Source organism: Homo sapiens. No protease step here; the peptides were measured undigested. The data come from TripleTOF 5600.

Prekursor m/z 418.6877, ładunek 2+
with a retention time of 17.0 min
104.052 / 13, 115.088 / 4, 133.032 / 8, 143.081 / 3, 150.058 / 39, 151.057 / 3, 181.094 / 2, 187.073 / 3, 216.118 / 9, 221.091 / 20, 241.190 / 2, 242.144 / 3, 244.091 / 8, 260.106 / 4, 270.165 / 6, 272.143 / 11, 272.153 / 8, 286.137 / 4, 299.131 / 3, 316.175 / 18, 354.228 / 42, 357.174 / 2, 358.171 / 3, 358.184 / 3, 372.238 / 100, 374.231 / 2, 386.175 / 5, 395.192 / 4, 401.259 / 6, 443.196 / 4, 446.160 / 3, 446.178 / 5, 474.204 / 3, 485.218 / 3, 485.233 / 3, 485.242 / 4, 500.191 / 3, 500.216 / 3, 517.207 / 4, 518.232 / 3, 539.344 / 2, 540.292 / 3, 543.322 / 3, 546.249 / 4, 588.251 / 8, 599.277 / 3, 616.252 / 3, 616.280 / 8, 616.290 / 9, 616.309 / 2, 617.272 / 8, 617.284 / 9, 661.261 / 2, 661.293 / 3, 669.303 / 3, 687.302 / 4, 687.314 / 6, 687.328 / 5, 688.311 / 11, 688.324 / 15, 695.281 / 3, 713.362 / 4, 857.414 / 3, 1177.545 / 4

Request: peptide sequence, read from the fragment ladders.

The uncharged mass of the precursor at m/z 418.6877 (2+) is 835.361 Da.

From a start of one proton (1.007), the b ions read from the N-terminal end:
b2 143.081: +142.074 = possibly A + A
b3 242.144: +99.063 = V
b4 357.174: +115.030 = D
b ion 485.233: +128.059 = a gap (could be Q, or A + G, in either order)
b ion 616.280: +131.047 = M
b ion 687.314: +71.034 = A
The gap from the last b ion to the whole peptide (MH+, less water) is 131.04, which corresponds to M

The steps fix {142.074}VD{128.059}MAM, where a mass stands for residues that they leave open.

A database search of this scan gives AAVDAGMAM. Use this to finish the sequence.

The gap of 142.074 is AA, calculated 142.074.
The gap of 128.059 is AG, calculated 128.059.
Whole peptide: calculated 835.357 Da, measured 835.361.

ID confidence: near certain, 98%
Peaks accounted for: y1 (150.058), y2 (221.091), M immonium (104.052), internal DAG (244.091), b7 (616.280), b8 (687.314), internal AGM (260.106), a2 (115.088), internal AVD (286.137), b6 (485.233), b8-H2O (669.303), b2 (143.081), b3 (242.144), b4 (357.174)